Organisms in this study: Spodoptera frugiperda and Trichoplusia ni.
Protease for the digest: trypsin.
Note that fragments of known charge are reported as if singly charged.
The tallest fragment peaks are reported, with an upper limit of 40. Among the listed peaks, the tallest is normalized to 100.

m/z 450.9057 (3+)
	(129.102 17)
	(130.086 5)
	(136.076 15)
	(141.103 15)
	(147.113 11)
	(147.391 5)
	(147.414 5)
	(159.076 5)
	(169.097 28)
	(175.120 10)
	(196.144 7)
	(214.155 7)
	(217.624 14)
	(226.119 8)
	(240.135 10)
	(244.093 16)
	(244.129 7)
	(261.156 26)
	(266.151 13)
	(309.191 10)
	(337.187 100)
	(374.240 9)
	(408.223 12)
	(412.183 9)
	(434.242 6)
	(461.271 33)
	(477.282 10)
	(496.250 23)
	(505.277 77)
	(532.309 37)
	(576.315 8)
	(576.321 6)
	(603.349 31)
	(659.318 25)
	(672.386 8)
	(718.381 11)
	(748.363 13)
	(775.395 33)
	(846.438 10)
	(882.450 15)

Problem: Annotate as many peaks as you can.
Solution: 129.10 = y(1)-H2O+; 130.09 = y(1)-NH3+; 141.10 = a(2)+; 147.11 = y(1)+; 159.08 = int. AS; 169.10 = b(2)+; 240.14 = int. APA; 244.09 = int. AGD; 244.13 = y(2)-NH3+; 261.16 = y(2)+; 266.15 = b(3)+; 309.19 = a(4)+; 337.19 = b(4)+; 374.24 = y(3)+; 408.22 = int. PAPAA; 412.18 = int. PAAGD; 434.24 = b(5)+; 461.27 = y(4)+; 477.28 = a(6)+; 505.28 = b(6)+; 532.31 = y(5)+; 576.32 = b(7)+; 603.35 = y(6)+; 718.38 = y(7)+; 748.36 = b(9)+; 775.40 = y(8)+; 846.44 = y(9)+

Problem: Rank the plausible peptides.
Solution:
  PAPAPAAGDAASLNK, 99%

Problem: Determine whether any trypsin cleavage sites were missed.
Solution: Missed cleavages: none.

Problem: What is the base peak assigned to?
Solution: The peak at m/z 337.187 is b(4)+: the first 4 residues (PAPA), charge 1+.

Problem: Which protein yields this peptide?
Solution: Bifunctional glutamate/proline--tRNA ligase (LOC113498448, A0A7E5W0U1, Trichoplusia ni), residues 945 to 959.